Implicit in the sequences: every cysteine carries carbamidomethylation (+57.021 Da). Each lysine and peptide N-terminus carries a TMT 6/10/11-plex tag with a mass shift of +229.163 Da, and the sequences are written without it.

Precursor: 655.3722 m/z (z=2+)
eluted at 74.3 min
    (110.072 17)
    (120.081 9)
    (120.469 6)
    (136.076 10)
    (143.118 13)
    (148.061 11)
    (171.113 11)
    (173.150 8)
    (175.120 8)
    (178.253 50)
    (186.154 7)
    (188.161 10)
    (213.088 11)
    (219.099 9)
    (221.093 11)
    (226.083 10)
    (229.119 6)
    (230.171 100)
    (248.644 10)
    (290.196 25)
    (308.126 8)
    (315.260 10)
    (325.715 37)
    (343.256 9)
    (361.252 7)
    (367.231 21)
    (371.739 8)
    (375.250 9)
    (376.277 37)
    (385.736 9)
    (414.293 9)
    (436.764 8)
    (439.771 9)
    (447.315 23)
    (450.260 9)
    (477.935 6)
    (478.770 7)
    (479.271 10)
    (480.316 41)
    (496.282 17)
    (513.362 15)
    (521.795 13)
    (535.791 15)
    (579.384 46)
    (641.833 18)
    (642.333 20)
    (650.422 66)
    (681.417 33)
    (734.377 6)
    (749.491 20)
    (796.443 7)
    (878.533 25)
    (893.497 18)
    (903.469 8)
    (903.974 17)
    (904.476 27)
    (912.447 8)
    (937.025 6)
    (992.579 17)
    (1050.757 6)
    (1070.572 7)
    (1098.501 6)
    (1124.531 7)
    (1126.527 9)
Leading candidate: HLVAVENVAE
Reliability: 99%
Other possibilities: none in contention
PTMs: only the fixed ones
Molecular formula: C55[13C]4H97N14[15N]O18
Calculated mass: 1308.7241 Da
Precursor mass error: +4.4 ppm
Protein match: Large ribosomal subunit protein uL30 (rpmD, B8G1Y4)
Organism: Desulfitobacterium hafniense
Precursor neutral mass: 1308.730 Da
Termini: one end was not made by the enzyme
Annotated peaks: imm H 110.072, y1+ 148.061, y2+ 219.099, intact tag 230.171, b1+ 367.231, b5++ 375.250, b6++ 439.771, b2+ 480.316, b3+ 579.384, b4+ 650.422, b5+ 749.491, b6+ 878.533, b7+ 992.579

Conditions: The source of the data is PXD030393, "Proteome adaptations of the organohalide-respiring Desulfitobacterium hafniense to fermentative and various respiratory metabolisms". Sample source (organism): Desulfitobacterium hafniense DCB-2. Sample details: strain: DCB-2; material: cells; extract: OFF-Gel peptide fraction; fraction: 03. enzyme=trypsin. Instrument: Orbitrap Fusion Lumos, HCD.